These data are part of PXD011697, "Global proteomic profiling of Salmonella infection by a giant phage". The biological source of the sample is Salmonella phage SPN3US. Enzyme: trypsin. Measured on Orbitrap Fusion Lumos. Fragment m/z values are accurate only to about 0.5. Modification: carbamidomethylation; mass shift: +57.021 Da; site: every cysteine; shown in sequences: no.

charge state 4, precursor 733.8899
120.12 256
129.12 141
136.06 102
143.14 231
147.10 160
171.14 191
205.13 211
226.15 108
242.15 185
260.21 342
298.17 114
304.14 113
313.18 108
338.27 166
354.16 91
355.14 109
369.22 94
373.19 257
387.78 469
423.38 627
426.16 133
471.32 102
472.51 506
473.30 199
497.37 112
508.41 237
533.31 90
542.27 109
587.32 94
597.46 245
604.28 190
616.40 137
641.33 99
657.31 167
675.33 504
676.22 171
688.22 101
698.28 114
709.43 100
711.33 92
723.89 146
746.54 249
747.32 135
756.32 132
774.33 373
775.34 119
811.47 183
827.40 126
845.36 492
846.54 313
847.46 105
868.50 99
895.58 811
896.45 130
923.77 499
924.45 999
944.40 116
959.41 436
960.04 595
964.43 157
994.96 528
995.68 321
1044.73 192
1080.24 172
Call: FGVSAAAAVAVAAGPAEAAEEKTEFDVILK [99%]
Modifications: none
Molecular formula: C132H210N32O43
Calculated monoisotopic mass: 2931.5230 Da
Precursor error: +2.6 ppm
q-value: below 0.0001
Observed mass: 2931.530 Da
Stretches of unproven order: F1-G2, S4-A6, P15-A16, E17-K22, T23-F25, V27-I28
Fragment assignments:
y17^2+: 924.45
y16^2+: 895.58
b10^2+: 423.38
y19^2+: 994.96
y4: 472.51
b8: 675.33
b10: 845.36
y18^2+: 959.41
b9: 774.33
y2: 260.21
b10 isotope: 846.54
y3 or b4-18: 373.19
imm F: 120.12
y16^3+: 597.46
b2: 205.13
y20^2+: 1044.73
b7: 604.28
y2-18: 242.15
y14^2+: 811.47
y21^2+: 1080.24
b8 isotope: 676.22
b8-18: 657.31
y1: 147.10
y8: 964.43
y1-18: 129.12
b18^2+ or b9-18: 756.32
b10-18: 827.40
b9 isotope: 775.34
b11: 944.40
b3: 304.14
y5: 587.32
b6: 533.31